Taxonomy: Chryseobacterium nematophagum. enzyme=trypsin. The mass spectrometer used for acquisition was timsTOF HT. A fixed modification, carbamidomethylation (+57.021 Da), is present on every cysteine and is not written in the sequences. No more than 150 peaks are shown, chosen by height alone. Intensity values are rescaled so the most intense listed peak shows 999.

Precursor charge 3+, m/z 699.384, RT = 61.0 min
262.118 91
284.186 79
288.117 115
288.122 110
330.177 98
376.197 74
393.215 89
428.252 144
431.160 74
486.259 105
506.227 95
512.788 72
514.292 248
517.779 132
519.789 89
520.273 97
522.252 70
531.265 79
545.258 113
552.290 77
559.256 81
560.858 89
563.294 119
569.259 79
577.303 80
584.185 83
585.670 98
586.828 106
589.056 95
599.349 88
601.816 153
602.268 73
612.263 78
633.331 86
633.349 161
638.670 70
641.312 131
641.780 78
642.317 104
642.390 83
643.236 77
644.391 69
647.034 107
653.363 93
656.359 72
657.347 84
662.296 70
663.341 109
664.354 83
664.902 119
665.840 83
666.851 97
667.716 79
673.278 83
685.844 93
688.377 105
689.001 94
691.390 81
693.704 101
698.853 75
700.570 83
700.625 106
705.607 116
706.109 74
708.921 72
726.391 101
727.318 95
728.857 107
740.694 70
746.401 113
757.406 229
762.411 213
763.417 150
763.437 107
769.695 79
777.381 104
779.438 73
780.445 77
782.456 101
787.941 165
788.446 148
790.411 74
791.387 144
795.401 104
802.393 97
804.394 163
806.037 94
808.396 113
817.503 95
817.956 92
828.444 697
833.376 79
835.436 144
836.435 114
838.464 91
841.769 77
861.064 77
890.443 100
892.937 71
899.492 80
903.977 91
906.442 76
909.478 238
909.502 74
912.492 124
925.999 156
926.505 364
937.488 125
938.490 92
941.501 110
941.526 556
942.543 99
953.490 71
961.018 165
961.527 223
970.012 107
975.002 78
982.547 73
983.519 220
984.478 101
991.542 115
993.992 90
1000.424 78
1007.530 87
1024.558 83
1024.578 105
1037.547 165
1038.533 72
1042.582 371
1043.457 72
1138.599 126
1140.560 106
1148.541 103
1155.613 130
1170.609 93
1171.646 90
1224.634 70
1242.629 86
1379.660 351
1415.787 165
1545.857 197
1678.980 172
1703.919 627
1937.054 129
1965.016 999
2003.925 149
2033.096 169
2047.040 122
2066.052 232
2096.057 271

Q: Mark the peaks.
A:
393.22  y3 +FNL
522.25  y4 +E
763.44  y6 +KL
926.51  y7 +Y
1155.61  y9 +TQ
288.12  b3 +SAE
514.29  b5 +LL
642.39  b6 +K
757.41  b7 +D
828.44  b8 +A
941.53  b9 +L
1042.58  b10 +T
787.94  b14++
1703.92  b15 +E
926.00  b16++ +F
1965.02  b17 +N
746.40  y6-NH3
909.48  y7-NH3
1037.55  y8-NH3
1138.60  y9-NH3
961.02  y16-NH3++
1024.58  b10-H2O
512.79  b10-H2O++
577.30  b11-NH3++
779.44  b14-NH3++
693.70  p-NH3+++
428.25  int. LKDA
788.45  b14++ M+1
961.53  y16-NH3++ M+1

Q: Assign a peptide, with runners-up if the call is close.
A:
#1 SAELLKDALTQYKLEFNL | secure